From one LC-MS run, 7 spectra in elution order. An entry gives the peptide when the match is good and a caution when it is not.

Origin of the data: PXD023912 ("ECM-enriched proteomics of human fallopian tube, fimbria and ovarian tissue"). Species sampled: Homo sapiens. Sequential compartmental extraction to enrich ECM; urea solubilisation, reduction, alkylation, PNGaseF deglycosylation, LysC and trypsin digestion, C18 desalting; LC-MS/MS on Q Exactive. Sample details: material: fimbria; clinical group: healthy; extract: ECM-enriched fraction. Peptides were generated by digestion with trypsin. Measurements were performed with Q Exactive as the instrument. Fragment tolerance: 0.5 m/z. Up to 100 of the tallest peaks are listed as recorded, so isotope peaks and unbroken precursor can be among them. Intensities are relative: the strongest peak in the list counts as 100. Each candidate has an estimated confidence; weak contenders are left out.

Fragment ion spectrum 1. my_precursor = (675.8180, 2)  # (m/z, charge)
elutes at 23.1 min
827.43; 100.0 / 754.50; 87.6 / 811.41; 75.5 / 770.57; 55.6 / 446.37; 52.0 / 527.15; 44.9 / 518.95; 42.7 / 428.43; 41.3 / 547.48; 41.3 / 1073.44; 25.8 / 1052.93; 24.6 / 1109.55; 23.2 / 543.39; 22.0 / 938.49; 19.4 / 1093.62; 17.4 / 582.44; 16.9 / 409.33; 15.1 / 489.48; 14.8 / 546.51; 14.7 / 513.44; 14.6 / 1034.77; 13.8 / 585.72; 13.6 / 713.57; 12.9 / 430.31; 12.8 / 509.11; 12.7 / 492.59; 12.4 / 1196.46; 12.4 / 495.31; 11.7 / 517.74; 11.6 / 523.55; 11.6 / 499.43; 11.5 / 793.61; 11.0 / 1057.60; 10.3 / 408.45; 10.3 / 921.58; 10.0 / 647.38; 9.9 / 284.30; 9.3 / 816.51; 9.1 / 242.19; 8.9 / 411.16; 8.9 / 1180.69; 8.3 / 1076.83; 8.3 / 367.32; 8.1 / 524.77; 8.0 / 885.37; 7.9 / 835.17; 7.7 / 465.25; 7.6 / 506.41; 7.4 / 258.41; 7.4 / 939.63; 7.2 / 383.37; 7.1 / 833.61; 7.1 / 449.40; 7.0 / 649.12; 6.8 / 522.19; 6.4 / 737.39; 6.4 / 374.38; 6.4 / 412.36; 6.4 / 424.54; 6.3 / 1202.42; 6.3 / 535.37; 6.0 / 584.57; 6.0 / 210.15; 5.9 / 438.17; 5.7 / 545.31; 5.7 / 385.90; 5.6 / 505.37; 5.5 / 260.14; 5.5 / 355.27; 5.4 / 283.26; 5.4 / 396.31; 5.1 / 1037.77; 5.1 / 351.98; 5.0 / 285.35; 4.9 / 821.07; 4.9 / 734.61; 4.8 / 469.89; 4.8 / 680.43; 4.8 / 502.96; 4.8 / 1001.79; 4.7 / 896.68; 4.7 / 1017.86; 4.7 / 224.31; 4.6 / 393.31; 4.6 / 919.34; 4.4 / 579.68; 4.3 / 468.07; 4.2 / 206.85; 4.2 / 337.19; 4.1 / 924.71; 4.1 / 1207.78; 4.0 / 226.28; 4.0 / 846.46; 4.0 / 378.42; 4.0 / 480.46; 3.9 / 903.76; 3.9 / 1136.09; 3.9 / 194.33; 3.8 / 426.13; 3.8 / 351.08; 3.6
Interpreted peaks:
- y2, 260.14
- y4, 430.31
- y5, 527.15
- y6, 584.57
- y8, 754.50
- y9, 811.41
- y11++, 518.95
- y12, 1093.62
- y12++, 547.48
- y13, 1180.69
- y14++, 647.38
- b11, 921.58
- b12, 1034.77
- y2-H2O, 242.19
- y8-NH3, 737.39
- b6-H2O, 522.19
- b13-H2O, 1073.44
Candidates:
1) GP[Oxidation]SGPQGP[Oxidation]GGPP[Oxidation]GP[Oxidation]K (prob. 50%)
2) GPSGP[Oxidation]QGP[Oxidation]GGPP[Oxidation]GP[Oxidation]K (prob. 15%)
These differ only in where the modification sits.

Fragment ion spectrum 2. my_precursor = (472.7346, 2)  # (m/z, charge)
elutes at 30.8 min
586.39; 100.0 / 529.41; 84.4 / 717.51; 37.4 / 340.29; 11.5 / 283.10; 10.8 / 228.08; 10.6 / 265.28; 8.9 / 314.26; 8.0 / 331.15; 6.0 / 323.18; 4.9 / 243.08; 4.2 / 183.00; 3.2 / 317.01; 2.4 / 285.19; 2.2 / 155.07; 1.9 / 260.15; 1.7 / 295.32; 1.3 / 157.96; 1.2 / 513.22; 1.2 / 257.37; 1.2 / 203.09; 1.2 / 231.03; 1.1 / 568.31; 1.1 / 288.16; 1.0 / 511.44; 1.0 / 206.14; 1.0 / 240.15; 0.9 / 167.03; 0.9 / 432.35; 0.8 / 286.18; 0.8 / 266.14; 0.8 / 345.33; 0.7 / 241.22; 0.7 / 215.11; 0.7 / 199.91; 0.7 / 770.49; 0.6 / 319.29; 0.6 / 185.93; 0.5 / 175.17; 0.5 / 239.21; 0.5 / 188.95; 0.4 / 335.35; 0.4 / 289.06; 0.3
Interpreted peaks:
- y5, 529.41
- y5++, 265.28
- y6, 586.39
- y7, 717.51
- b3, 228.08
- a4, 331.15
Candidates:
1) AGVMGPP[Oxidation]GSR (prob. 40%)

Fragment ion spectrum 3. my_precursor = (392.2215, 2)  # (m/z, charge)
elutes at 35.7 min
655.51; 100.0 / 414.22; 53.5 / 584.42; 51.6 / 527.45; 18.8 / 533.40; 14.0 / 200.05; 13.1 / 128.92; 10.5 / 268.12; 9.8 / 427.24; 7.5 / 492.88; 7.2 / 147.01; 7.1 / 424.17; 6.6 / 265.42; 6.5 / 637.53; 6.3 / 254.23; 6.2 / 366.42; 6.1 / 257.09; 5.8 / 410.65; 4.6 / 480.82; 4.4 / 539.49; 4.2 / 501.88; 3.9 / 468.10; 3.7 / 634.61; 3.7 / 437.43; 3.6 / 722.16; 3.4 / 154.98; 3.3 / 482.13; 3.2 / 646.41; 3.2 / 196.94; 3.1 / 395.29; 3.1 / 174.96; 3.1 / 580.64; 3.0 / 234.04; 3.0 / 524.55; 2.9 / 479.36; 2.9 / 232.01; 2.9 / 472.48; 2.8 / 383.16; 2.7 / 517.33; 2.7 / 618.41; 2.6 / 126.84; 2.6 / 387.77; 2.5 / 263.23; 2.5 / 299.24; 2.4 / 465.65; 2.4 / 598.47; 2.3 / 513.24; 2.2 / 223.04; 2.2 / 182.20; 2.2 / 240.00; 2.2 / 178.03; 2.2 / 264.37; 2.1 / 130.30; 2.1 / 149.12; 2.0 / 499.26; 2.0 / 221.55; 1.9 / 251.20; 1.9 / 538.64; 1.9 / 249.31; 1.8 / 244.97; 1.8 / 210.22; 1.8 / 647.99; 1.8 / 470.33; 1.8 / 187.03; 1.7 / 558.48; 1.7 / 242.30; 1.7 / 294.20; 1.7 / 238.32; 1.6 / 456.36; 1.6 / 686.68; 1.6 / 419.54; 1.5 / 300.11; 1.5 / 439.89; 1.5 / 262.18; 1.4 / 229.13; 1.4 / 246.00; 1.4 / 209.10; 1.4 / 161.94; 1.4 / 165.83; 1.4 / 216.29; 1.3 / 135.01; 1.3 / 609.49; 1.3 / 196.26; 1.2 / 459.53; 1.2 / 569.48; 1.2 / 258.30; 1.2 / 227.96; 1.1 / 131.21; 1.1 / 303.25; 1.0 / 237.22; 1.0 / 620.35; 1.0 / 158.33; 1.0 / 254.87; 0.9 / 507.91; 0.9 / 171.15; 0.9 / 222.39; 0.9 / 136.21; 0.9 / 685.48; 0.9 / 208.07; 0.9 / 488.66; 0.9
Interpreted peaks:
- y1, 147.01
- y4, 414.22
- y5, 527.45
- y6, 584.42
- y7, 655.51
- b2, 128.92
- b3, 200.05
- b4, 257.09
- b3-H2O, 182.20
Candidates:
1) GAAGLP[Oxidation]GPK (prob. 40%)
2) GAAGLPGP[Oxidation]K (prob. 35%)
These differ only in where the modification sits.

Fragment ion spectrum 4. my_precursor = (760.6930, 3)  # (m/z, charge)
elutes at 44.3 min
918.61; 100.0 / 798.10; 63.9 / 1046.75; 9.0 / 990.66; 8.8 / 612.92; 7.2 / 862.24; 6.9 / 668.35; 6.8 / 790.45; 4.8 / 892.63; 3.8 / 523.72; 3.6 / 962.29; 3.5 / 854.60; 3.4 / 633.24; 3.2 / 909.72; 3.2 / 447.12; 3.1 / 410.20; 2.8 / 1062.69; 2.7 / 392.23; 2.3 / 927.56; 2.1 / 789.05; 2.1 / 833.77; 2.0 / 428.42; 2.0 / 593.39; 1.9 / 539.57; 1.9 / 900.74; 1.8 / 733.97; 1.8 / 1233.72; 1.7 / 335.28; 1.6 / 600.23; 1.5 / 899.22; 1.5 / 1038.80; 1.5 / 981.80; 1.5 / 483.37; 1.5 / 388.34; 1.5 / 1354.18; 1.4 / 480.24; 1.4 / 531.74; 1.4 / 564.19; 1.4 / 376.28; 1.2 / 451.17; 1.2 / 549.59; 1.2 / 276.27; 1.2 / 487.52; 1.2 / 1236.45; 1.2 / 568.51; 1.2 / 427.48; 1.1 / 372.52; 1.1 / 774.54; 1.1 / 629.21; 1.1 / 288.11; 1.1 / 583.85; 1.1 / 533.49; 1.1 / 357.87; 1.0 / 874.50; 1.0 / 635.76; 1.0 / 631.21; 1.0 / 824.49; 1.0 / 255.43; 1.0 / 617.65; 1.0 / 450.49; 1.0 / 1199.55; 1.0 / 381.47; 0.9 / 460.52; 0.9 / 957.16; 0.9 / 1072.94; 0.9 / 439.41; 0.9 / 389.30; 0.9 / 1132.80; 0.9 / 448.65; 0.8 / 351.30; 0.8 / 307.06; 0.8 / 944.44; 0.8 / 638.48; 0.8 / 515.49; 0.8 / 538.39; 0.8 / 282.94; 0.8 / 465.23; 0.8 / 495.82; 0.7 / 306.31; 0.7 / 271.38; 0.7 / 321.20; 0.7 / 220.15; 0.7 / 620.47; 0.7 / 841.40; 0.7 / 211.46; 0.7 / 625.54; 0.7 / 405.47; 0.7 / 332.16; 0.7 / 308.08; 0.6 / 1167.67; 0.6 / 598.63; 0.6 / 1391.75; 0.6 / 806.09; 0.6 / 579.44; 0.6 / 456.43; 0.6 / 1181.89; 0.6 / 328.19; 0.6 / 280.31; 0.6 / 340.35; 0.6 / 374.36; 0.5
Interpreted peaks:
- y10, 892.63
- y10++, 447.12
- y12, 1062.69
- y18++, 798.10
- y19++, 833.77
- y20++, 862.24
- y21++, 918.61
- y21+++, 612.92
- y22++, 962.29
- y23++, 990.66
- b11, 927.56
- y18-H2O++, 789.05
- b8-H2O, 668.35
Candidates:
1) GENGSP[Oxidation]GAP[Oxidation]GAPGHP[Oxidation]GPP[Oxidation]GPVGPAGK (prob. 35%)
2) GENGSP[Oxidation]GAPGAP[Oxidation]GHP[Oxidation]GPP[Oxidation]GPVGPAGK (prob. 15%)
3) GENGSP[Oxidation]GAP[Oxidation]GAP[Oxidation]GHPGPP[Oxidation]GPVGPAGK (prob. 5%)
These differ only in where the modification sits.

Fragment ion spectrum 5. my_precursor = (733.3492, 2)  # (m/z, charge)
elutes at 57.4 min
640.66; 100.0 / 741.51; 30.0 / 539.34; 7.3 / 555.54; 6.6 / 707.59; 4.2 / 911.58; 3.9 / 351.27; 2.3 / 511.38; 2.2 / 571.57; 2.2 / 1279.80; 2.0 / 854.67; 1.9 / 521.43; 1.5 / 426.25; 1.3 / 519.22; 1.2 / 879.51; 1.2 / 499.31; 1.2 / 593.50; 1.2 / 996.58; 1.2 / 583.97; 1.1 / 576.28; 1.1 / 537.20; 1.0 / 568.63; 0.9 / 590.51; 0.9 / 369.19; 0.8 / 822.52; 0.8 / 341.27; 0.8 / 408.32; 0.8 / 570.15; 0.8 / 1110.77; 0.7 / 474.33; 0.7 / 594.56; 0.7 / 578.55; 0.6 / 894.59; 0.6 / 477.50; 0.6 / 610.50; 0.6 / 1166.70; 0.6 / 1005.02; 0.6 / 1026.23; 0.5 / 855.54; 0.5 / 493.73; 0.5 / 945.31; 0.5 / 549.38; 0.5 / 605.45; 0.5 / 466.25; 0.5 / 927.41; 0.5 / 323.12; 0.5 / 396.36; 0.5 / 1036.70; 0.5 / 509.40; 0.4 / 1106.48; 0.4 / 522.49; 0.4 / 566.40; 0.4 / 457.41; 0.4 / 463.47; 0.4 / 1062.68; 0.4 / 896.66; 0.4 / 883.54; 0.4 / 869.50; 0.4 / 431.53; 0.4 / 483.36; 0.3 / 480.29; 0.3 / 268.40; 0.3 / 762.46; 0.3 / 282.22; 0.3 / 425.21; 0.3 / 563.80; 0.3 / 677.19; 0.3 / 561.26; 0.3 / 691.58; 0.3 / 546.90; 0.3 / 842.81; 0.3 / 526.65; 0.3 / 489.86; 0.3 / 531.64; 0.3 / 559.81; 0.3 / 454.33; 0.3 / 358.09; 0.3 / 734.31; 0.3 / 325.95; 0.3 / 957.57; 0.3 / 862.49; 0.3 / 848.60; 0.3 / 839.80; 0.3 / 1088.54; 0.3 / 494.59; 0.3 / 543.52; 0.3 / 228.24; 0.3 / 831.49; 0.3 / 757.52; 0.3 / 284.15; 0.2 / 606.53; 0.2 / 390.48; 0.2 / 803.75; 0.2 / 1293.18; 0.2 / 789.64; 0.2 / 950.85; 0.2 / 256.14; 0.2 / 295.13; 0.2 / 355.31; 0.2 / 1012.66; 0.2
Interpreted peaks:
- y5, 571.57
- y7, 741.51
- y9, 911.58
- y13, 1279.80
- y13++, 640.66
- b8-H2O, 707.59
Candidates:
1) GEP[Oxidation]GPTGLP[Oxidation]GPP[Oxidation]GER (prob. 30%)

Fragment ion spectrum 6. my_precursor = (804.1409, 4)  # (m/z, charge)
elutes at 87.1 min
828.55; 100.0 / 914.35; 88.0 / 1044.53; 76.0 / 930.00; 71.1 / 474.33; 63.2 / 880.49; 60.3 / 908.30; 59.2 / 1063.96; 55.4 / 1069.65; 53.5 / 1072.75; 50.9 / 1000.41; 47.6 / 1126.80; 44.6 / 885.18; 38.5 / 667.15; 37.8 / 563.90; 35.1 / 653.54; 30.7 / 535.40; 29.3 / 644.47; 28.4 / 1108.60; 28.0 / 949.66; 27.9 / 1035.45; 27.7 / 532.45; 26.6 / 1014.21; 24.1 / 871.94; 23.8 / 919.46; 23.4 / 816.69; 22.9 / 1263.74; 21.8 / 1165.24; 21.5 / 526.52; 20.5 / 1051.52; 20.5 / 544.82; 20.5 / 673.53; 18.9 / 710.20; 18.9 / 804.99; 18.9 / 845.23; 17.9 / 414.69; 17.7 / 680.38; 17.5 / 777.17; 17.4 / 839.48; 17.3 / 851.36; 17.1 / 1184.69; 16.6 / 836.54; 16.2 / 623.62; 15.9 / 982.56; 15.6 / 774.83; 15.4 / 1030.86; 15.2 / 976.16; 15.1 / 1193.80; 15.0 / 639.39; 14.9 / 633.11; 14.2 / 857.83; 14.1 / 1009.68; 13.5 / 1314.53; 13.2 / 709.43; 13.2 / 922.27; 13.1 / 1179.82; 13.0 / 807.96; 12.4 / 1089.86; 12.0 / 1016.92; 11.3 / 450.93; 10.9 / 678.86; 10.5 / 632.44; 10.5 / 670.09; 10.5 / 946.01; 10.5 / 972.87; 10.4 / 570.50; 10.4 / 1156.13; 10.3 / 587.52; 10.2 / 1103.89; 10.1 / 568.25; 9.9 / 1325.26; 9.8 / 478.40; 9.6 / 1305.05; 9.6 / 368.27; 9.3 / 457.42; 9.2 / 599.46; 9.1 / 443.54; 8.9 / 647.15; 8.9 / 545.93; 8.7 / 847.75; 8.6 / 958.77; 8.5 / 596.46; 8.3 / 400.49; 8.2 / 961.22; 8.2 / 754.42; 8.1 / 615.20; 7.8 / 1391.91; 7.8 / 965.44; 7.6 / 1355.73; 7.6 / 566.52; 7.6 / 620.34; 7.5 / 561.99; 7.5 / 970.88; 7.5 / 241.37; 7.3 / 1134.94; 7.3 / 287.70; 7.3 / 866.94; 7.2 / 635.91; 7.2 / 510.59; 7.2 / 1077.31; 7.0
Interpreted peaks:
- y4, 474.33
- y5, 587.52
- y6, 644.47
- y8, 828.55
- y9++, 443.54
- y11, 1069.65
- y11++, 535.40
- y12, 1126.80
- y12++, 563.90
- y13++, 599.46
- y15, 1355.73
- y22++, 976.16
- b7, 566.52
- b14, 1263.74
- b14++, 632.44
- b18++, 816.69
- b19++, 845.23
- b20++, 880.49
- b21++, 930.00
- b22++, 958.77
- b24++, 1044.53
- b27++, 1165.24
- b28++, 1193.80
- b31++, 1314.53
- b27-H2O++, 1156.13
- b28-H2O++, 1184.69
- a5, 368.27
- b22-H2O++ or b11, 949.66
Candidates:
1) GPSGPP[Oxidation]GPDGNKGEP[Oxidation]GVVGAVGTAGPSGPSGLP[Oxidation]GER (prob. 55%)

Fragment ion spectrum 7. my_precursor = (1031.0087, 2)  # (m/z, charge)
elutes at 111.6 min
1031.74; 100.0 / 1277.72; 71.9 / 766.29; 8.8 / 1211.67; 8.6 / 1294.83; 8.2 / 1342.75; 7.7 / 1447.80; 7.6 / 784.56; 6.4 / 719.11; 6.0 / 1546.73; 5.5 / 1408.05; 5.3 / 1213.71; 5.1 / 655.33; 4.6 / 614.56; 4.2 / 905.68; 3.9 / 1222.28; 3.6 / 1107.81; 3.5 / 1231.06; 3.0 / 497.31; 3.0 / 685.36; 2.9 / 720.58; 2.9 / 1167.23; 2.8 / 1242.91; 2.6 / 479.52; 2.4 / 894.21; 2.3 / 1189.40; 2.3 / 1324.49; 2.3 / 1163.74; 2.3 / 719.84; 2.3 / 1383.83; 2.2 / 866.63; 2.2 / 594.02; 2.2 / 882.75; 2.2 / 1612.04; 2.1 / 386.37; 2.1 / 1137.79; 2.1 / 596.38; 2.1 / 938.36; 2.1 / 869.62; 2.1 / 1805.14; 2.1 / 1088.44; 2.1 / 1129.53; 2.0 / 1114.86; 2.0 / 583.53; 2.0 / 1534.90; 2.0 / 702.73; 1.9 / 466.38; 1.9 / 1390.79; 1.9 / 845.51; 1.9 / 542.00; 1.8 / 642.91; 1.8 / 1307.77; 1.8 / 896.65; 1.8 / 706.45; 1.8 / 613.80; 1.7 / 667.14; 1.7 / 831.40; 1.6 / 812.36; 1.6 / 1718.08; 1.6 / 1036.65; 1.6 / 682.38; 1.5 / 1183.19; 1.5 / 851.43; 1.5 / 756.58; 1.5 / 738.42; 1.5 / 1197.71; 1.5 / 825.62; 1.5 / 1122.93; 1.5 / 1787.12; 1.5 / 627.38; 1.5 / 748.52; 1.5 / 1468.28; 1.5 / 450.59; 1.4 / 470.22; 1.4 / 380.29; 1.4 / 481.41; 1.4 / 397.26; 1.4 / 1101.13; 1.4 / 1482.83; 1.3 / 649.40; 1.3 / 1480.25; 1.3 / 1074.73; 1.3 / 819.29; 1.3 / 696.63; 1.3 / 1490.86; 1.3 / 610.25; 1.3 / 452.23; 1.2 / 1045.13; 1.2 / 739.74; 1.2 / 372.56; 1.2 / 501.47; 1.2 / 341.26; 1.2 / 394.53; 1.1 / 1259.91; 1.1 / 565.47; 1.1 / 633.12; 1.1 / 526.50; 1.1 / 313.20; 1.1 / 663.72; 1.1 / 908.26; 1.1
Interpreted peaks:
- y7, 719.11
- y8, 866.63
- y10, 1036.65
- y11, 1107.81
- y13, 1277.72
- y14, 1390.79
- y15, 1447.80
- y16, 1546.73
- b7, 614.56
- b9, 784.56
- b15, 1342.75
- b18, 1612.04
- b6-H2O, 497.31
- b7-H2O, 596.38
- b9-H2O, 766.29
- a9, 756.58
- a10, 869.62
Candidates:
1) VGVSGDVGLP[Oxidation]GAP[Oxidation]GFP[Oxidation]GVAGM[Oxidation]R (prob. 40%)